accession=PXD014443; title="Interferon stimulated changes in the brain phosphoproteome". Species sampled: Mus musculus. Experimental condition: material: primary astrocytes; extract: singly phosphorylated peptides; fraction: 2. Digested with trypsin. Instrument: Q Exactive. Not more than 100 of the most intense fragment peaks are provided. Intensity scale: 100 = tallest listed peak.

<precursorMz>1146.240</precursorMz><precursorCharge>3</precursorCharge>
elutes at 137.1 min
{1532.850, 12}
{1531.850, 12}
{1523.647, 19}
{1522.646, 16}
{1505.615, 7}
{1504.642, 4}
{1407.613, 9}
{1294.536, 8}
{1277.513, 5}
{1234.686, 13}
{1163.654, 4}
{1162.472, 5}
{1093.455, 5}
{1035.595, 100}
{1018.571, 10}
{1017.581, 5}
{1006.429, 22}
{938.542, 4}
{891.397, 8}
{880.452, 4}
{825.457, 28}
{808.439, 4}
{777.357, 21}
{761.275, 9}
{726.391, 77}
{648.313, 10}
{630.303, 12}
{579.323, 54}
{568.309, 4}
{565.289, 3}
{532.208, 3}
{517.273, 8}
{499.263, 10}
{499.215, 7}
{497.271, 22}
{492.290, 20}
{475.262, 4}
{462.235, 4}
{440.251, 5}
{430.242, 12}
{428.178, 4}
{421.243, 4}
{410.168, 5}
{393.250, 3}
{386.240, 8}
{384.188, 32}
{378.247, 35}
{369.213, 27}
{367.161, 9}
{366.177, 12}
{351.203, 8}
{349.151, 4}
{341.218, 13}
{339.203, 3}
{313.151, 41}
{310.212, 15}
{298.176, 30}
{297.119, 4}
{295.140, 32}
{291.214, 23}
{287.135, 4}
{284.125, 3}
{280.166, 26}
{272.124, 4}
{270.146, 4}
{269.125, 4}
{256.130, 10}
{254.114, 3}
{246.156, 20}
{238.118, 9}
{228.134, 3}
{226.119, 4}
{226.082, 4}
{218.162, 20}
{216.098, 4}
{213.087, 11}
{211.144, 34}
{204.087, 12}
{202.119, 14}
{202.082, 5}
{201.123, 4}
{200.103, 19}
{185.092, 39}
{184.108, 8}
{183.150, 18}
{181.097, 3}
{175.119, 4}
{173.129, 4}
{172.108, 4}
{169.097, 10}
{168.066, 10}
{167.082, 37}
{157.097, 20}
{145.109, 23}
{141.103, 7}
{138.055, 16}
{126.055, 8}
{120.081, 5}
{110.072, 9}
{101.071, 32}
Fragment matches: 101.071 [imm(Q)], 120.081 [imm(F)], 141.103 [int. AP-CO], 145.109 [tag ion], 157.097 [int. PS-CO], 167.082 [int. PS-H2O], 169.097 [int. AP], 172.108 [int. QA-CO], 173.129 [int. SL-CO], 183.150 [int. PL-CO], 185.092 [int. PS], 200.103 [int. QA], 201.123 [int. SL], 202.082 [int. SN], 211.144 [int. PL], 213.087 [int. DP], 216.098 [int. SQ], 218.162 [a1], 226.119 [int. QP], 228.134 [int. NL], 238.118 [int. APS-H2O], 246.156 [b1], 254.114 [int. PSS-H2O], 256.130 [int. APS], 269.125 [int. SQA-H2O], 272.124 [int. PSS], 280.166 [int. PSL-H2O], 287.135 [int. SQA], 291.214 [y1], 295.140 [int. PSQ-H2O], 298.176 [int. PSL], 310.212 [int. PLV], 313.151 [int. PSQ], 339.203 [int. QPL], 349.151 [int. FSN], 369.213 [int. APSL], 378.247 [y2], 384.188 [int. PSQA], 428.178 [int. DPSQ], 430.242 [b3], 475.262 [y3-NH3], 492.290 [y3], 497.271 [int. PSLAQ], 499.263 [b4-H2O], 517.273 [b4], 532.208 [int. PSSME], 579.323 [y4], 630.303 [b5-H2O], 648.313 [b5], 726.391 [y5], 777.357 [b6], 808.439 [y6-NH3], 825.457 [y6], 891.397 [b7], 938.542 [y7], 1006.429 [b8], 1017.581 [y8-H2O], 1018.571 [y8-NH3], 1035.595 [y8], 1093.455 [b9], 1162.472 [b10-H2O], 1163.654 [y9], 1234.686 [y10], 1277.513 [b11-NH3], 1294.536 [b11], 1407.613 [b12], 1504.642 [b13-H2O], 1505.615 [b13-NH3], 1522.646 [b13], 1523.647 [b13+i], 1531.850 [y13], 1532.850 [y13+i]
Plausible peptides:
1. (+144.10)-TPSSMENDSSNLDPSQAPSLAQPLVFSNSK(+144.10)	high, 90%
Calculated mass: 3435.6708 Da
Share of listed intensity explained: 86%
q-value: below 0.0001
Measured neutral mass: 3435.698 Da